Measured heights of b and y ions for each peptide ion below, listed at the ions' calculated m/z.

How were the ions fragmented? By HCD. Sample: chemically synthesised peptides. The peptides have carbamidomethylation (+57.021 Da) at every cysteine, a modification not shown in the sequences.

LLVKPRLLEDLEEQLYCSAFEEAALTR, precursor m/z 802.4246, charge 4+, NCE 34
175.119	18	y(1)
227.175	45	b(2)
276.167	22	y(2)
326.244	11	b(3)
389.251	20	y(3)
454.339	1	b(4)
460.288	32	y(4)
468.743	4	y(8)²⁺
473.957	2	b(12)³⁺
516.971	5	b(13)³⁺
531.325	41	y(5)
531.855	2	b(9)²⁺
559.658	2	b(14)³⁺
589.369	13	b(10)²⁺
597.352	6	b(15)³⁺
627.793	2	y(11)²⁺
645.911	13	b(11)²⁺
651.707	2	b(16)³⁺
660.367	52	y(6)
710.432	35	b(12)²⁺
774.953	41	b(13)²⁺
789.410	63	y(7)
838.983	100	b(14)²⁺
895.525	43	b(15)²⁺
933.661	1	b(8)
936.479	67	y(8)
977.056	10	b(16)²⁺
1007.516	24	y(9)
1062.703	2	b(9)
1094.548	31	y(10)
1136.106	3	b(19)²⁺
1177.730	3	b(10)
1254.578	23	y(11)
1290.814	2	b(11)
1417.642	6	y(12)
1548.900	4	b(13)

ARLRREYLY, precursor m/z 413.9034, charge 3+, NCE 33
182.081	100	y(1)
228.146	8	b(2)
295.165	18	y(2)
327.220	52	b(5)²⁺
341.230	2	b(3)
391.741	17	b(6)²⁺
473.272	42	b(7)²⁺
497.331	6	b(4)
506.782	21	y(7)²⁺
529.815	13	b(8)²⁺
743.372	3	y(5)

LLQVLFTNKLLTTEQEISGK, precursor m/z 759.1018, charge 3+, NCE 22
147.113	9	y(1)
204.134	13	y(2)
227.175	41	b(2)
291.166	35	y(3)
355.234	59	b(3)
404.250	9	y(4)
446.225	14	y(8)²⁺
454.302	54	b(4)
496.748	30	y(9)²⁺
529.324	26	b(9)²⁺
533.293	10	y(5)
553.290	19	y(10)²⁺
567.386	33	b(5)
585.866	37	b(10)²⁺
609.832	8	y(11)²⁺
642.408	26	b(11)²⁺
661.352	28	y(6)
673.880	7	y(12)²⁺
692.932	22	b(12)²⁺
714.455	26	b(6)
730.901	28	y(13)²⁺
781.425	43	y(14)²⁺
790.394	34	y(7)
807.977	12	b(14)²⁺
854.959	100	y(15)²⁺
891.442	39	y(8)
911.501	90	y(16)²⁺
936.527	11	b(16)²⁺
961.036	67	y(17)²⁺
992.490	73	y(9)
1025.065	71	y(18)²⁺
1057.641	15	b(9)
1081.607	6	y(19)²⁺
1105.573	22	y(10)
1170.724	23	b(10)
1218.658	7	y(11)
1283.809	16	b(11)